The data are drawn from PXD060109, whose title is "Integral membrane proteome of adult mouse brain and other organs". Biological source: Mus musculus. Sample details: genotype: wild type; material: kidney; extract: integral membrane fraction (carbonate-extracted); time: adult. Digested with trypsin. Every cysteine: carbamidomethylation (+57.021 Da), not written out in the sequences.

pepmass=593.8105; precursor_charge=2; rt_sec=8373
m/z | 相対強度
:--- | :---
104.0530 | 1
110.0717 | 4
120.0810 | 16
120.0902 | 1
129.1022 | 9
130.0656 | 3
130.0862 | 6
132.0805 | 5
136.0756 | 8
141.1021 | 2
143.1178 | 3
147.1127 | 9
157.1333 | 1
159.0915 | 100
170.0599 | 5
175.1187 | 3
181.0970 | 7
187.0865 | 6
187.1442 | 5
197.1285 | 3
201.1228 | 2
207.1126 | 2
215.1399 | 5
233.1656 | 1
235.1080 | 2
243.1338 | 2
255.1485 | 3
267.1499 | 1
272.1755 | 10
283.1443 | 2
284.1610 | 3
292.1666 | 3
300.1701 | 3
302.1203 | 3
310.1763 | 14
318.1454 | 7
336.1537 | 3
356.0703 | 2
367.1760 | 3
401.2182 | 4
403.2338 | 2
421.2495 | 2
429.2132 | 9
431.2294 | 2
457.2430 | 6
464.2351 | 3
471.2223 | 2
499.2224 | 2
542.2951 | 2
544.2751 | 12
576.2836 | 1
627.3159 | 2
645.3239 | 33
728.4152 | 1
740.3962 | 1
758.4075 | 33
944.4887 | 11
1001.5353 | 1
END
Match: (fo)-TLWITSFYK [85%]; else anything else [15%]
Mods: formylation on the N-terminus
Calculated monoisotopic mass: 1185.6070 Da
Explained intensity: 80%
Backbone bonds with an ion: 7 of 8
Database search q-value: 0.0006
Source protein: Amino acid transporter heavy chain SLC3A1 (Slc3a1, Q91WV7)
Position in protein: 158-166
Taxon: Mus musculus
Order not shown by the fragments: T1-L2
Fragment ions:
- 159.0915: imm W
- 758.4075: y6
- 645.3239: y5
- 120.0810: imm F
- 310.1763: y2
- 544.2751: y4
- 944.4887: y7
- 272.1755: int. LW-CO
- 429.2132: b3
- 129.1022: y1-H2O
- 147.1127: y1
- 136.0756: imm Y
- 318.1454: int. TSF-H2O
- 130.0862: y1-NH3
- 457.2430: y3
- 215.1399: a2
- 401.2182: a3
- 464.2351: y7-NH3^2
- 336.1537: int. TSF
- 300.1701: int. LW
- 292.1666: y2-H2O
- 235.1080: int. SF
- 243.1338: b2
- 542.2951: b4
- 499.2224: int. TSFY
- 627.3159: y5-H2O
- 207.1126: int. SF-CO
- 740.3962: y6-H2O